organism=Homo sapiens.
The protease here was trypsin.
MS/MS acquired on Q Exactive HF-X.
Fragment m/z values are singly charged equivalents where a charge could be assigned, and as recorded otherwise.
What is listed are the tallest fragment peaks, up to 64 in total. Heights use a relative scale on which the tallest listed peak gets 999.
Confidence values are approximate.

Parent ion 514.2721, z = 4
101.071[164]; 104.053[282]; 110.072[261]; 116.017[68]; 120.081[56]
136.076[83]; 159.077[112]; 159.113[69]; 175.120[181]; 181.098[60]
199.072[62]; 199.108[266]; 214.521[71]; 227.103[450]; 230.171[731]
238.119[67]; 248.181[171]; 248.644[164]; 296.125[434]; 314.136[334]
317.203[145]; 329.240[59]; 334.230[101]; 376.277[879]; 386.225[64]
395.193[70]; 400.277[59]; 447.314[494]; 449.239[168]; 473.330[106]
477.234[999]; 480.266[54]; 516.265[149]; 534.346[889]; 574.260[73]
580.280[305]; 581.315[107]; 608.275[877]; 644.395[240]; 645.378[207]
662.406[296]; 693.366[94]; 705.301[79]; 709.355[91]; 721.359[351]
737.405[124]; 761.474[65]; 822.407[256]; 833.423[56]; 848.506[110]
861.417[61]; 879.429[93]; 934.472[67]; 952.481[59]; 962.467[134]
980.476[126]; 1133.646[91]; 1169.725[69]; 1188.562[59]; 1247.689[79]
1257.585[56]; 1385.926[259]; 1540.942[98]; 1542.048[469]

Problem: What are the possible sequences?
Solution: [+229.1629]-SC[+57.0215]MLTGTPESVQSAK[+229.1629], 99%

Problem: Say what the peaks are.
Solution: {"y1": 376.28, "y2": 447.31, "y3": 534.35, "y4": 662.41, "y5": 761.47, "y6": 848.51, "b1": 317.20, "b2": 477.23, "b3": 608.28, "b4": 721.36, "b5": 822.41, "b6": 879.43, "b7": 980.48, "y4-18": 644.40, "y4-17": 645.38, "b6-18": 861.42, "b7-18": 962.47, "b9-18": 1188.56, "a2": 449.24, "a3": 580.28, "a4": 693.37, "a7": 952.48, "int(TG)": 159.08, "int(TP-18)": 181.10, "int(TP)": 199.11, "int(PE)": 227.10, "int(PES-18)": 296.13, "int(PES)": 314.14, "immonium Q": 101.07, "immonium M": 104.05, "intact tag": 230.17}